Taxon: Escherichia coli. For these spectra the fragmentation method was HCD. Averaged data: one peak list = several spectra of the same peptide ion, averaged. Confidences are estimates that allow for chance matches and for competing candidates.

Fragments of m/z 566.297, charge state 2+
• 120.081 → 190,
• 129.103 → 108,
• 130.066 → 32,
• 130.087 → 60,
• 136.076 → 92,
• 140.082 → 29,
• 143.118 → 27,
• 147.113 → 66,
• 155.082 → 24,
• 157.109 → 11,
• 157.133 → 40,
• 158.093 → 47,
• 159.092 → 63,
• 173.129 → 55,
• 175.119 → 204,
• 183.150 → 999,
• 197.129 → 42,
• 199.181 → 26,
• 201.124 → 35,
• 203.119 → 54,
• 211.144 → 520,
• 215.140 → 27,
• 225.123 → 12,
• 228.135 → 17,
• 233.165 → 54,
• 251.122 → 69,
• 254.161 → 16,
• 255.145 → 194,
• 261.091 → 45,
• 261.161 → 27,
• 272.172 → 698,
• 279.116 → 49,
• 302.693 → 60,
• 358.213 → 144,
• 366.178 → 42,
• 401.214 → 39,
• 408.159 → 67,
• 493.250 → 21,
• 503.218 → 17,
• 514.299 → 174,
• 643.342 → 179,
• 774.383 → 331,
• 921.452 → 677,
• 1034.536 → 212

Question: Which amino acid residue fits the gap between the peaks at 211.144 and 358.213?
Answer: Gap: 147.069 | Match: phenylalanine (F) | Residue mass: 147.068

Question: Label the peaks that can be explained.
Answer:
120.081,imm. F
157.109,y1-H2O
158.093,y1-NH3
175.119,y1
183.150,a2
211.144,b2
233.165,int. LF-CO
251.122,int. FM-CO
254.161,y2-H2O
255.145,y2-NH3
261.091,int. ME
261.161,int. LF
272.172,y2
279.116,int. FM
358.213,b3
401.214,y3
408.159,int. FME
503.218,int. MEIE
514.299,y4
643.342,y5
774.383,y6
921.452,y7
1034.536,y8

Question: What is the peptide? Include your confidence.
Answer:
* PLFMEIEPR: 99%

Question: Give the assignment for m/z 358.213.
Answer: That peak, m/z 358.213, is b3: the first 3 residues (PLF), charge 1+.

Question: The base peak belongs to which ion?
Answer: The signal at m/z 183.150 is annotated a2: the first 2 residues (PL), charge 1+, minus CO.